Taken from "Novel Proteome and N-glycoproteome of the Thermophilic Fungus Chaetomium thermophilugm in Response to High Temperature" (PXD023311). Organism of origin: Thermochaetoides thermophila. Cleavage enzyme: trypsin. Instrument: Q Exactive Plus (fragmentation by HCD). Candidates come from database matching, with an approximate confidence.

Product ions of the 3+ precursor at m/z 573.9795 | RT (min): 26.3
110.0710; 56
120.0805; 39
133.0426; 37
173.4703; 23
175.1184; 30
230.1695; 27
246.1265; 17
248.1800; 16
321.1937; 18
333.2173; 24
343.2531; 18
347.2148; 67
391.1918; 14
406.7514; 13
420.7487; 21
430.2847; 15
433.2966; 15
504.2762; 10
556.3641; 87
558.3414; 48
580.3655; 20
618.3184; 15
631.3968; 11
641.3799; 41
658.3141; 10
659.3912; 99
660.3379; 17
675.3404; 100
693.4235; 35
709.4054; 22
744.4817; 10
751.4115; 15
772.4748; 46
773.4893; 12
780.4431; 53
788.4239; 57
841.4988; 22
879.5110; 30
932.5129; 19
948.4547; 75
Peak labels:
m/z 133.0426: imm(C(cam))
m/z 175.1184: y1
m/z 230.1695: whole tag
m/z 343.2531: b1
m/z 391.1918: y3
m/z 430.2847: b2
m/z 504.2762: y4
m/z 558.3414: b3
m/z 618.3184: y5
m/z 631.3968: a4
m/z 641.3799: b4-H2O
m/z 658.3141: y6-NH3
m/z 659.3912: b4
m/z 675.3404: y6
m/z 744.4817: a5
m/z 772.4748: b5
m/z 788.4239: y7
m/z 932.5129: b6
m/z 948.4547: y8
Top hit: [+229.1629]-ISQTLC[+57.0215]LGNLTDR, probability 99%
Theoretical neutral mass: 1718.9188 Da
Precursor mass error: -1.2 ppm
Explained intensity: 52%
Bonds covered: 11 of 12
Protein match: Vacuolar protein sorting-associated protein 29 (CTHT_0002370, G0RZB5)
Protein positions: 33-45
Species: Chaetomium thermophilum
Order taken from the database: T11-D12